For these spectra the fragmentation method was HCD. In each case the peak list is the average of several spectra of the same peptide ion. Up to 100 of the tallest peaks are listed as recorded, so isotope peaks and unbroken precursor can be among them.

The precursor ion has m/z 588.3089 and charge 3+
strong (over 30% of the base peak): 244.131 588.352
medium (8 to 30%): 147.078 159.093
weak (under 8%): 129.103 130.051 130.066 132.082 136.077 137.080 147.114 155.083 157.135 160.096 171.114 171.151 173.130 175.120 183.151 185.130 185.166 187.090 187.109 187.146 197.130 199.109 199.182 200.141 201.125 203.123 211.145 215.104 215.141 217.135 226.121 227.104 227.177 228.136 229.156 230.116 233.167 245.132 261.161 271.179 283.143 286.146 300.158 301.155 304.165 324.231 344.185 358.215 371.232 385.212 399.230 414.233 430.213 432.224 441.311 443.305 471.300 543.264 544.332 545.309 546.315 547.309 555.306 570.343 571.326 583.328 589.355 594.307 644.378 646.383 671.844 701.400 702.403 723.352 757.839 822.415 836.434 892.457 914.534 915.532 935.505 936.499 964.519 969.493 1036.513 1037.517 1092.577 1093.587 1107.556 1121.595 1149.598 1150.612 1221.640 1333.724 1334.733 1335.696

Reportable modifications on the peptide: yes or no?
No, none to report.

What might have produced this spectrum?
1) IADVVESLHQQLWPQ: 99%

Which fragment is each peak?
130.051 is y1-NH3; 147.078 is y1; 157.135 is a2; 159.093 is immonium W; 160.096 is immonium W isotope; 173.130 is internal-SL-CO; 185.130 is b2; 187.109 is internal-DV-CO; 201.125 is internal-SL; 215.104 is internal-DV; 226.121 is y2-H2O; 227.104 is y2-NH3; 244.131 is y2; 245.132 is y2 isotope; 286.146 is internal-ADV; 300.158 is b3; 301.155 is b3 isotope; 371.232 is a4; 385.212 is internal-ADVV; 399.230 is b4; 430.213 is y3; 964.519 is b9; 1092.577 is b10; 1093.587 is b10 isotope; 1333.724 is b12; 1334.733 is b12 isotope

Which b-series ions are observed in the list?
b2, b3, b4, b9, b10 and b12.

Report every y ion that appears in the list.
y1, y2 and y3.

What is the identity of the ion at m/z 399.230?
m/z 399.230: b4, the first 4 residues (IADV), charge 1+.